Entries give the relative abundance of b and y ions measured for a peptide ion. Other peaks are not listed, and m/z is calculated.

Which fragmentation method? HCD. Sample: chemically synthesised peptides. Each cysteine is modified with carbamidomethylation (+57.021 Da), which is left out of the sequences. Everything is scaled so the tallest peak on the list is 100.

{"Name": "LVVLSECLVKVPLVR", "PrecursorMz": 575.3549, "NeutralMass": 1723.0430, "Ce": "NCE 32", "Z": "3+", "peakList": {"175.12": [12, "y1"], "213.16": [47, "b2"], "312.23": [8, "b3"], "484.32": [16, "y4"], "542.34": [6, "y9²⁺"], "583.39": [9, "y5"], "606.86": [6, "y10²⁺"], "641.39": [3, "b6"], "650.38": [43, "y11²⁺"], "706.92": [45, "y12²⁺"], "711.49": [13, "y6"], "756.45": [100, "y13²⁺"], "805.99": [8, "y14²⁺"], "810.56": [10, "y7"], "923.64": [3, "y8"], "1083.67": [3, "y9"]}}

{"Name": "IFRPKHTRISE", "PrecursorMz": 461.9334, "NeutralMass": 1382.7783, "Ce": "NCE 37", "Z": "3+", "peakList": {"148.06": [8, "y1"], "235.09": [4, "y2"], "261.16": [2, "b2"], "371.70": [9, "y6²⁺"], "417.26": [10, "b3"], "435.74": [1, "y7²⁺"], "484.27": [6, "y8²⁺"], "504.28": [6, "y4"], "518.81": [4, "b8²⁺"], "562.32": [16, "y9²⁺"], "605.33": [42, "y5"], "635.85": [100, "y10²⁺"], "642.41": [14, "b5"], "742.38": [20, "y6"], "870.48": [3, "y7"], "967.53": [27, "y8"]}}

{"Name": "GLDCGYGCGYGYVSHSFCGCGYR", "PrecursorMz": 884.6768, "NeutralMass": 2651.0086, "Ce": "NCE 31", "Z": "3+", "peakList": {"171.11": [24, "b2"], "175.12": [7, "y1"], "286.14": [16, "b3"], "338.18": [1, "y2"], "395.20": [5, "y3"], "446.17": [3, "b4"], "503.19": [7, "b5"], "555.23": [3, "y4"], "572.23": [10, "y9²⁺"], "612.26": [12, "y5"], "615.74": [14, "y10²⁺"], "665.28": [9, "y11²⁺"], "666.26": [4, "b6"], "723.28": [2, "b7"], "746.81": [7, "y12²⁺"], "772.29": [14, "y6"], "775.32": [28, "y13²⁺"], "856.85": [12, "y14²⁺"], "883.31": [2, "b8"], "885.36": [40, "y15²⁺"], "919.35": [20, "y7"], "965.38": [25, "y16²⁺"], "993.89": [100, "y17²⁺"], "1006.39": [45, "y8"], "1075.42": [31, "y18²⁺"], "1103.93": [51, "y19²⁺"], "1143.45": [22, "y9"], "1183.95": [14, "y20²⁺"], "1230.48": [49, "y10"], "1241.46": [16, "y21²⁺"], "1329.55": [19, "y11"], "1492.61": [4, "y12"], "1549.63": [11, "y13"], "1712.69": [2, "y14"], "1769.72": [3, "y15"], "1986.77": [2, "y17"]}}

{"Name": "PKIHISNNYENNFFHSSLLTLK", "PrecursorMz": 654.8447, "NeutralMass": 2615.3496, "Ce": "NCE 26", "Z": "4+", "peakList": {"147.11": [35, "y1"], "226.15": [13, "b2"], "260.20": [13, "y2"], "295.19": [11, "b5²⁺"], "338.71": [18, "b6²⁺"], "339.24": [8, "b3"], "395.73": [15, "b7²⁺"], "449.77": [24, "y8²⁺"], "452.75": [42, "b8²⁺"], "476.30": [20, "b4"], "534.29": [38, "b9²⁺"], "589.38": [12, "b5"], "598.81": [29, "b10²⁺"], "619.30": [13, "b15³⁺"], "653.86": [16, "y11²⁺"], "655.83": [9, "b11²⁺"], "674.44": [8, "y6"], "710.88": [55, "y12²⁺"], "712.85": [16, "b12²⁺"], "760.05": [10, "y19³⁺"], "761.48": [22, "y7"], "775.40": [100, "y13²⁺"], "786.38": [17, "b13²⁺"], "786.39": [17, "b20³⁺"], "797.74": [30, "y20³⁺"], "840.44": [27, "y21³⁺"], "856.94": [52, "y14²⁺"], "859.92": [18, "b14²⁺"], "898.54": [19, "y8"], "904.50": [17, "b8"], "913.96": [7, "y15²⁺"], "970.98": [13, "y16²⁺"], "1014.49": [19, "y17²⁺"], "1015.48": [8, "b17²⁺"], "1045.60": [7, "y9"], "1072.02": [7, "b18²⁺"]}}

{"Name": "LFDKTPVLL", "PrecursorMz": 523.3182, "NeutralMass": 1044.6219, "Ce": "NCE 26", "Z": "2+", "peakList": {"132.10": [56, "y1"], "245.19": [80, "y2"], "261.16": [30, "b2"], "344.25": [1, "y3"], "351.69": [15, "b6²⁺"], "376.19": [5, "b3"], "401.23": [15, "b7²⁺"], "441.31": [18, "y4"], "457.77": [16, "b8²⁺"], "466.78": [2, "y8²⁺"], "504.28": [10, "b4"], "542.35": [4, "y5"], "605.33": [15, "b5"], "670.45": [6, "y6"], "702.38": [4, "b6"], "785.48": [65, "y7"], "801.45": [100, "b7"], "914.53": [38, "b8"], "932.55": [20, "y8"]}}

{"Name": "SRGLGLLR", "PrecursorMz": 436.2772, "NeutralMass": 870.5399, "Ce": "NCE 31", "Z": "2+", "peakList": {"175.12": [100, "y1"], "244.14": [18, "b2"], "288.20": [7, "y2"], "292.68": [2, "b6²⁺"], "301.16": [3, "b3"], "349.22": [1, "b7²⁺"], "392.76": [8, "y7²⁺"], "401.29": [4, "y3"], "414.25": [4, "b4"], "458.31": [34, "y4"], "471.27": [13, "b5"], "571.39": [11, "y5"], "584.35": [66, "b6"], "628.41": [95, "y6"], "697.44": [42, "b7"]}}

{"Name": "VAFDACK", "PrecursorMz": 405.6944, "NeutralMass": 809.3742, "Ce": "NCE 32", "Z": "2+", "peakList": {"147.11": [16, "y1"], "171.11": [47, "b2"], "307.14": [89, "y2"], "320.64": [3, "y5²⁺"], "378.18": [80, "y3"], "433.21": [1, "b4"], "493.21": [64, "y4"], "640.28": [100, "y5"], "711.31": [77, "y6"]}}

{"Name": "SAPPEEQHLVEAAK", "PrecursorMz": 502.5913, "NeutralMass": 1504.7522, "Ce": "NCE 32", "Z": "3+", "peakList": {"147.11": [15, "y1"], "159.08": [21, "b2"], "218.15": [9, "y2"], "256.13": [1, "b3"], "289.19": [13, "y3"], "315.69": [1, "y6²⁺"], "353.18": [1, "b4"], "384.22": [5, "y7²⁺"], "418.23": [15, "y4"], "448.25": [2, "y8²⁺"], "482.22": [1, "b5"], "512.77": [3, "y9²⁺"], "517.30": [22, "y5"], "577.30": [8, "y10²⁺"], "609.29": [1, "b11²⁺"], "625.82": [100, "y11²⁺"], "630.38": [16, "y6"], "674.35": [72, "y12²⁺"], "767.44": [7, "y7"], "895.50": [3, "y8"], "1024.54": [5, "y9"], "1153.58": [3, "y10"], "1250.64": [3, "y11"]}}

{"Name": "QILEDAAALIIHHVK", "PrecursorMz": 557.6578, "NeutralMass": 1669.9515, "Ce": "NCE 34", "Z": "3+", "peakList": {"147.11": [22, "y1"], "242.15": [14, "b2"], "246.18": [14, "y2"], "373.74": [6, "y6²⁺"], "383.24": [57, "y3"], "430.28": [18, "y7²⁺"], "465.80": [23, "y8²⁺"], "501.32": [23, "y9²⁺"], "520.30": [100, "y4"], "536.83": [19, "y10²⁺"], "594.35": [46, "y11²⁺"], "633.38": [94, "y5"], "658.87": [37, "y12²⁺"], "715.41": [34, "y13²⁺"], "741.38": [31, "b7"], "746.47": [90, "y6"], "859.55": [64, "y7"], "925.50": [5, "b9"], "930.59": [52, "y8"], "1001.63": [22, "y9"], "1072.66": [6, "y10"], "1187.69": [14, "y11"]}}

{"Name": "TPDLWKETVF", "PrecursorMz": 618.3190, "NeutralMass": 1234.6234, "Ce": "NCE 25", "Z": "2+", "peakList": {"166.09": [100, "y1"], "199.11": [27, "b2"], "265.15": [25, "y2"], "314.13": [32, "b3"], "366.20": [2, "y3"], "427.22": [38, "b4"], "435.72": [8, "b7²⁺"], "486.25": [36, "b8²⁺"], "495.24": [3, "y4"], "519.27": [2, "y8²⁺"], "535.78": [66, "b9²⁺"], "567.80": [95, "y9²⁺"], "613.30": [39, "b5"], "623.34": [30, "y5"], "741.39": [9, "b6"], "809.42": [56, "y6"], "870.44": [23, "b7"], "922.50": [20, "y7"], "971.48": [56, "b8"], "1037.53": [36, "y8"], "1070.55": [56, "b9"], "1134.58": [4, "y9"]}}